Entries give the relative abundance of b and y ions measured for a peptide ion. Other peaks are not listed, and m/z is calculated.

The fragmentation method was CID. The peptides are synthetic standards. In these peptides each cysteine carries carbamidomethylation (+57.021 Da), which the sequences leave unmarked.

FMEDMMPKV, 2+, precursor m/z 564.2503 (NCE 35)
  246.181|5% "y2"
  279.116|21% "b2"
  343.234|48% "y3"
  408.159|7% "b3"
  474.274|17% "y4"
  490.716|5% "y8 2+"
  505.711|18% "b8 2+"
  523.186|11% "b4"
  605.315|11% "y5"
  654.226|10% "b5"
  720.342|20% "y6"
  785.267|37% "b6"
  849.384|100% "y7"
  882.319|4% "b7"
  980.425|5% "y8"
  1010.414|4% "b8"

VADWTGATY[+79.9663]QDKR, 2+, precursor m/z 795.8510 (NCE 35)
  286.140|4% "b3"
  303.214|17% "y2"
  418.241|4% "y3"
  472.219|4% "b4"
  481.211|1% "y7 2+"
  509.721|5% "y8 2+"
  546.299|45% "y4"
  560.245|8% "y9 2+"
  573.267|4% "b5"
  630.288|3% "b6"
  653.285|53% "y10 2+"
  701.325|10% "b7"
  708.795|1% "b12 2+"
  710.798|38% "y11 2+"
  746.317|26% "y12 2+"
  789.329|5% "y5"
  890.377|21% "y6"
  961.414|13% "y7"
  1018.435|57% "y8"
  1045.403|100% "b9"
  1119.483|30% "y9"
  1173.461|18% "b10"
  1288.488|13% "b11"
  1305.562|2% "y10"
  1416.583|3% "b12"
  1420.589|1% "y11"

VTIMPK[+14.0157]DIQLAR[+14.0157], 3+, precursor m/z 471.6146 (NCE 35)
  201.123|9% "b2"
  251.161|1% "y4 2+"
  314.207|1% "b3"
  373.256|3% "y3"
  400.223|1% "b7 2+"
  436.272|1% "y7 2+"
  445.248|3% "b4"
  456.765|3% "b8 2+"
  484.798|27% "y8 2+"
  501.314|2% "y4"
  520.794|2% "b9 2+"
  550.318|16% "y9 2+"
  606.860|100% "y10 2+"
  614.398|4% "y5"
  657.384|12% "y11 2+"

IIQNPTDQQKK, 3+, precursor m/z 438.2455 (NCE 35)
  227.175|10% "b2"
  355.234|2% "b3"
  422.730|3% "y7 2+"
  479.751|12% "y8 2+"
  531.325|2% "y4"
  543.781|100% "y9 2+"
  583.812|2% "b10 2+"
  600.323|15% "y10 2+"

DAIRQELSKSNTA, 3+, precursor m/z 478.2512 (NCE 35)
  187.071|14% "b2"
  191.103|2% "y2"
  228.632|2% "b4 2+"
  292.661|4% "b5 2+"
  300.155|7% "b3"
  357.182|15% "b6 2+"
  360.698|5% "y7 2+"
  392.178|2% "y4"
  413.725|50% "b7 2+"
  425.219|5% "y8 2+"
  456.257|13% "b4"
  457.241|15% "b8 2+"
  520.273|6% "y5"
  521.288|3% "b9 2+"
  564.804|2% "b10 2+"
  567.299|23% "y10 2+"
  584.315|3% "b5"
  607.305|42% "y6"
  621.826|19% "b11 2+"
  623.841|74% "y11 2+"
  672.349|100% "b12 2+"
  713.358|19% "b6"
  720.389|9% "y7"
  826.442|4% "b7"
  849.431|1% "y8"
  913.474|2% "b8"

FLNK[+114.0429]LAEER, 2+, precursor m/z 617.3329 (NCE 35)
  175.119|4% "y1"
  252.624|2% "y4 2+"
  261.160|11% "b2"
  304.162|50% "y2"
  375.203|10% "b3"
  430.235|8% "y6 2+"
  433.204|61% "y3"
  465.756|7% "b7 2+"
  487.257|100% "y7 2+"
  504.241|90% "y4"
  530.277|2% "b8 2+"
  543.799|23% "y8 2+"
  730.425|56% "b5"
  801.462|38% "b6"
  859.463|30% "y6"
  930.504|29% "b7"
  973.506|47% "y7"
  1059.547|14% "b8"
  1086.590|2% "y8"

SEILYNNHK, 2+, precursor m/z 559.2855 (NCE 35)
  217.082|47% "b2"
  284.172|3% "y2"
  330.166|60% "b3"
  338.164|4% "y5 2+"
  394.706|2% "y6 2+"
  398.215|7% "y3"
  443.250|15% "b4"
  451.248|92% "y7 2+"
  512.258|30% "y4"
  515.769|9% "y8 2+"
  606.313|3% "b5"
  675.321|100% "y5"
  720.356|2% "b6"
  788.405|86% "y6"
  834.399|1% "b7"
  901.489|25% "y7"
  971.458|5% "b8"

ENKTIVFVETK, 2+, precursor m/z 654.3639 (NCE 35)
  248.160|17% "y2"
  372.188|12% "b3"
  377.203|31% "y3"
  416.732|3% "b7 2+"
  466.266|3% "b8 2+"
  473.235|8% "b4"
  476.271|31% "y4"
  532.821|9% "y9 2+"
  581.311|2% "b10 2+"
  586.320|4% "b5"
  589.843|8% "y10 2+"
  623.340|100% "y5"
  685.388|5% "b6"
  722.408|50% "y6"
  832.456|2% "b7"
  835.492|29% "y7"
  931.525|2% "b8"
  936.540|52% "y8"
  1060.567|7% "b9"
  1064.635|2% "y9"
  1161.615|6% "b10"
  1178.678|4% "y10"

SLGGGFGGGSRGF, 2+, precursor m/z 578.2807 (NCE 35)
  201.123|7% "b2"
  223.108|3% "y2"
  258.145|3% "b3"
  315.166|2% "b4"
  319.156|4% "y7 2+"
  372.188|4% "b5"
  379.209|6% "y3"
  392.690|4% "y8 2+"
  421.201|3% "y9 2+"
  449.712|3% "y10 2+"
  466.241|7% "y4"
  467.230|8% "b11 2+"
  478.223|75% "y11 2+"
  495.741|14% "b12 2+"
  519.256|14% "b6"
  523.262|14% "y5"
  534.765|4% "y12 2+"
  580.284|1% "y6"
  633.299|2% "b8"
  637.305|100% "y7"
  690.321|2% "b9"
  777.353|2% "b10"
  784.374|19% "y8"
  841.395|16% "y9"
  898.417|12% "y10"
  933.454|7% "b11"
  955.438|61% "y11"
  990.475|2% "b12"

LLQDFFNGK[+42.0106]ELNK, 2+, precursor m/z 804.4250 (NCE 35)
  227.175|1% "b2"
  261.156|11% "y2"
  355.234|11% "b3"
  374.240|20% "y3"
  470.261|14% "b4"
  496.264|2% "y8 2+"
  503.282|44% "y4"
  569.798|1% "y9 2+"
  617.329|25% "b5"
  673.388|17% "y5"
  674.351|9% "b11 2+"
  691.341|100% "y11 2+"
  730.409|64% "y6"
  731.372|13% "b12 2+"
  747.883|12% "y12 2+"
  764.398|31% "b6"
  844.452|74% "y7"
  878.441|19% "b7"
  935.462|7% "b8"
  991.521|89% "y8"
  1105.568|27% "b9"
  1138.589|39% "y9"
  1234.610|22% "b10"
  1253.616|56% "y10"
  1347.694|24% "b11"
  1381.675|15% "y11"
  1461.737|14% "b12"

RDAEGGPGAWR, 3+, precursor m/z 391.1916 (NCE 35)
  175.119|1% "y1"
  236.611|1% "b4 2+"
  265.122|3% "b5 2+"
  293.658|100% "y5 2+"
  322.169|7% "y6 2+"
  342.159|7% "b7 2+"
  343.172|1% "b3"
  350.680|6% "y7 2+"
  361.198|10% "y2"
  370.670|6% "b8 2+"
  406.188|7% "b9 2+"
  432.235|5% "y3"
  472.215|6% "b4"
  489.257|10% "y4"
  529.237|5% "b5"
  586.258|47% "b6"

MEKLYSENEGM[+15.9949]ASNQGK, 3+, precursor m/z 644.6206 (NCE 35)
  204.134|5% "y2"
  261.090|14% "b2"
  332.193|5% "y3"
  376.686|7% "b6 2+"
  389.185|3% "b3"
  404.685|17% "y8 2+"
  441.207|1% "b7 2+"
  446.236|19% "y4"
  469.206|14% "y9 2+"
  498.229|9% "b8 2+"
  502.269|4% "b4"
  526.227|20% "y10 2+"
  533.268|59% "y5"
  562.750|21% "b9 2+"
  590.749|5% "y11 2+"
  591.261|17% "b10 2+"
  604.305|53% "y6"
  634.265|2% "y12 2+"
  664.779|12% "b11 2+"
  665.333|11% "b5"
  700.297|23% "b12 2+"
  715.796|21% "y13 2+"
  743.813|9% "b13 2+"
  751.340|14% "y7"
  752.365|7% "b6"
  772.338|3% "y14 2+"
  800.835|7% "b14 2+"
  808.362|34% "y8"
  836.386|100% "y15 2+"
  864.864|18% "b15 2+"
  881.407|2% "b7"
  893.375|14% "b16 2+"
  900.907|25% "y16 2+"
  937.404|10% "y9"
  995.450|11% "b8"
  1124.493|9% "b9"
  1181.514|4% "b10"

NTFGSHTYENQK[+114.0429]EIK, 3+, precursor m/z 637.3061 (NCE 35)
  216.098|5% "b2"
  260.197|13% "y2"
  316.192|3% "y4 2+"
  322.643|23% "b6 2+"
  363.166|9% "b3"
  373.167|3% "b7 2+"
  380.222|2% "y5 2+"
  389.239|9% "y3"
  420.188|2% "b4"
  437.243|9% "y6 2+"
  454.698|2% "b8 2+"
  501.764|5% "y7 2+"
  507.220|7% "b5"
  519.220|7% "b9 2+"
  576.241|9% "b10 2+"
  583.296|13% "y8 2+"
  631.377|16% "y4"
  640.271|2% "b11 2+"
  644.279|4% "b6"
  702.349|6% "y10 2+"
  745.326|6% "b7"
  759.436|11% "y5"
  761.339|24% "b12 2+"
  774.376|92% "y12 2+"
  825.861|18% "b13 2+"
  847.910|100% "y13 2+"
  873.479|22% "y6"
  882.403|18% "b14 2+"
  898.434|14% "y14 2+"
  908.390|2% "b8"
  1002.521|7% "y7"
  1037.432|26% "b9"
  1165.585|1% "y8"